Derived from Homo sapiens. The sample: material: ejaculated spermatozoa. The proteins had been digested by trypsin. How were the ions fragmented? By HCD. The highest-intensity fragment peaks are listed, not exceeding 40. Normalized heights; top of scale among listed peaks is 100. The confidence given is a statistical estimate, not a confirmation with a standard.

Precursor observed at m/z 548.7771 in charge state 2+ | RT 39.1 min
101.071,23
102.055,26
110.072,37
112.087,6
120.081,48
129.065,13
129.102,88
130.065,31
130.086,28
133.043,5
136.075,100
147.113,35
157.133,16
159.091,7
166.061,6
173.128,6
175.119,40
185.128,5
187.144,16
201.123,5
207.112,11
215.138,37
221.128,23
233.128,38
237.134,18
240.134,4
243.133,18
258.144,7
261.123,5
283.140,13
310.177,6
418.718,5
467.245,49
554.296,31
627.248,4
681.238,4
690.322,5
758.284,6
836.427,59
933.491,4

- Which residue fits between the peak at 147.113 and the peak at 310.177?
  The two peaks differ by 163.064; this matches tyrosine (Y), residue mass 163.063.

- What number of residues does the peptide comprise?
  9 amino acid residues.

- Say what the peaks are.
  147.113 (y1 +K) | 310.177 (y2 +Y) | 554.296 (y4 +PF) | 836.427 (y7 +PNA) | 418.718 (y7^2) | 467.245 (y8^2 +P) | 261.123 (b2 +YP) | 129.102 (y1-H2O) | 130.086 (y1-NH3) | 233.128 (a2) | 283.140 (internal PNA) | 690.322 (internal PNAPFY) | 120.081 (immonium F) | 136.075 (immonium Y)

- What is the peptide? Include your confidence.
    YPPNAPFYK (near certain, 99%)

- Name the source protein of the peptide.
  Dynein axonemal heavy chain 2 (DNAH2, Q9P225), residues 2379 to 2387.

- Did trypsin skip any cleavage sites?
  None were missed.

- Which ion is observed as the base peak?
  The ion observed at m/z 136.075 is immonium Y. It represents the immonium ion of tyrosine.

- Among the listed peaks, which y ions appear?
  y1, y2, y4, y7 and y8.